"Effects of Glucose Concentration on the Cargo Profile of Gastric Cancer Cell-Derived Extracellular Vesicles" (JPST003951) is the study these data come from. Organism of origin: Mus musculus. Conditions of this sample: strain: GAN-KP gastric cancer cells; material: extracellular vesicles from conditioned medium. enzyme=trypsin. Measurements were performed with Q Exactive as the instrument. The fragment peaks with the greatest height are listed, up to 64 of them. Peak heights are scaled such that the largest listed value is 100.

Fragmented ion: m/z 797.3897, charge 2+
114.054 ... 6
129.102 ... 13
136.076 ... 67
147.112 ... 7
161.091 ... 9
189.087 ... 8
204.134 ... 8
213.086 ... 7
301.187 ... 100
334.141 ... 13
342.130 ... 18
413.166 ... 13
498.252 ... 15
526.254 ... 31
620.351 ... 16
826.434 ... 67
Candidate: TSYSDTIPEDALPGK
Confidence: probable
Other possibilities: none in contention
Mods: none; Formula: C69H108N16O27; Precursor mass error: +4.9 ppm; Share of listed intensity explained: 89%; Backbone bonds with an ion: 5 of 14; From protein: FAT atypical cadherin 1 (Fat1, A0A1L1SQU7); Organism: Mus musculus; Precursor neutral mass: 1592.765 Da; Order not fixed by the main ion series: T1-S2, Y3-I7, P8-L12
Peak labels:
301.187	y3
826.434	y8
136.076	imm(Y)
526.254	internal PEDAL
342.130	internal PED
334.141	b3-H2O
129.102	y1-H2O
413.166	internal PEDA
161.091	a2
189.087	b2
204.134	y2
147.112	y1